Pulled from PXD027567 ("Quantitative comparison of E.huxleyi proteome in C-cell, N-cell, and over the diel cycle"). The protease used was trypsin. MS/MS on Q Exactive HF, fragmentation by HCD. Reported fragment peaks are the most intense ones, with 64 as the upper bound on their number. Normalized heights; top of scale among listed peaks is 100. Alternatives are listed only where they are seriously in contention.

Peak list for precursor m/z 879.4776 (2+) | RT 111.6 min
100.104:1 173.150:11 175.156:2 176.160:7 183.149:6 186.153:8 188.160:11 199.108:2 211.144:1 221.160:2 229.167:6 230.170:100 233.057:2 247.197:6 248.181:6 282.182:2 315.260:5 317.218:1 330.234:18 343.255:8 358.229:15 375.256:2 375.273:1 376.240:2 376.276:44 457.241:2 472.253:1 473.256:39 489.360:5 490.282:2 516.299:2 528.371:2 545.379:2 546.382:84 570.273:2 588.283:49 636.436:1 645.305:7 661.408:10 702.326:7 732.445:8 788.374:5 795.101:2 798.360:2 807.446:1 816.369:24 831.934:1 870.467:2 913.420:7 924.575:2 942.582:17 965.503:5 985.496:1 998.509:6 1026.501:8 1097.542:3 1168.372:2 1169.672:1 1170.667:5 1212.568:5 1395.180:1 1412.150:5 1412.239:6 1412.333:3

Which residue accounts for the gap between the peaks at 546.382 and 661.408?
A difference of 115.026 is observed; it matches aspartate (D), residue mass 115.027.

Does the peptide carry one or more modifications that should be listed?
Yes (a TMT 6/10/11-plex tag on the N-terminus and a TMT 6/10/11-plex tag on K13).

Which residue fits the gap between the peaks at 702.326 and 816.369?
The gap is 114.043, which matches asparagine (N), residue mass 114.043.

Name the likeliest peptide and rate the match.
(+229.16)-QDDGGNPIADGLK(+229.16) (0.99)

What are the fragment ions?
y1	376.276
y2	489.360
y3	546.382
y4	661.408
y5	732.445
y7	942.582
y10	1170.667
b1	358.229
b2	473.256
b3	588.283
b4	645.305
b5	702.326
b6	816.369
b7	913.420
b8	1026.501
b9	1097.542
b10	1212.568
y3-H2O	528.371
y7-H2O	924.575
b3-H2O	570.273
b6-H2O	798.360
a1	330.234
a6	788.374
a8	998.509
precursor-H2O++	870.467
PI-CO internal	183.149
PI internal	211.144
PIA internal	282.182
intact tag	230.170

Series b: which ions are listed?
b1, b2, b3, b4, b5, b6, b7, b8, b9 and b10.

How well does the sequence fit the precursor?
By calculation the m/z is 879.4753, which means an error of +2.6 ppm.

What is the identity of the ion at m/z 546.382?
The signal at m/z 546.382 corresponds to y3, namely the last 3 residues (GLK), charge 1+.